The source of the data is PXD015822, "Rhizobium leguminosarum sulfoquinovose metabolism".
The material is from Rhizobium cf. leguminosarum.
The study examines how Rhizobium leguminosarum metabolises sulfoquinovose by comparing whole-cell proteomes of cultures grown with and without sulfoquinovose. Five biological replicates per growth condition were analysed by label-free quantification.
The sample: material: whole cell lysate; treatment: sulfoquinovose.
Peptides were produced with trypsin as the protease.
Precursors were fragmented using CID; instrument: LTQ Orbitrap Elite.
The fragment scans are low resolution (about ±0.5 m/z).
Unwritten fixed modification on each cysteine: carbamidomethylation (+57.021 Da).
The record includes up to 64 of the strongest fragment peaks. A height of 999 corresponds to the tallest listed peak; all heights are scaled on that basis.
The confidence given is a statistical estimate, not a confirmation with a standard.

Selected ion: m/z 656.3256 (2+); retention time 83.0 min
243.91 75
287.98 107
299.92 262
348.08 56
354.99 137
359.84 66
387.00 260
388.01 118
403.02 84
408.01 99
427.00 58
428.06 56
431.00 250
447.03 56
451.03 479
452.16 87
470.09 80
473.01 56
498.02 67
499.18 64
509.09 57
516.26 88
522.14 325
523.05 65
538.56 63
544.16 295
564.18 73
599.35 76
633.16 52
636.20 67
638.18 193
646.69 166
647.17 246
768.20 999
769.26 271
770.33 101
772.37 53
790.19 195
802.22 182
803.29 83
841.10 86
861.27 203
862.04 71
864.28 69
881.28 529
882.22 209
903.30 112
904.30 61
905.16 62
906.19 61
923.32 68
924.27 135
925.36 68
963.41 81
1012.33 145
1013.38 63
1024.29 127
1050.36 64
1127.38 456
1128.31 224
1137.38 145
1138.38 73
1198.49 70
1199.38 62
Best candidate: IADMLDMAYIR [almost certain, 99%]
Mods: none | Molecular formula: C57H94N14O17S2 | Share of listed intensity explained: 66% | Bonds covered: 9 of 10 | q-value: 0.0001 | Neutral mass: 1310.637 Da
Annotated peaks:
| m/z | ion |
|---|---|
| 287.98 | y2 |
| 299.92 | b3 |
| 403.02 | a4 |
| 431.00 | b4 |
| 451.03 | y3 |
| 452.16 | y3 M+1 |
| 522.14 | y4 |
| 523.05 | y4 M+1 |
| 544.16 | b5 |
| 564.18 | y9 2+ |
| 636.20 | y5-NH3 |
| 647.17 | precursor-H2O 2+ |
| 768.20 | y6 |
| 769.26 | y6 M+1 |
| 790.19 | b7 |
| 861.27 | b8 |
| 864.28 | y7-NH3 |
| 881.28 | y7 |
| 882.22 | y7 M+1 |
| 1012.33 | y8 |
| 1013.38 | y8 M+1 |
| 1024.29 | b9 |
| 1127.38 | y9 |
| 1128.31 | y9 M+1 |
| 1137.38 | b10 |
| 1138.38 | b10 M+1 |
| 1198.49 | y10 |
| 1199.38 | y10 M+1 |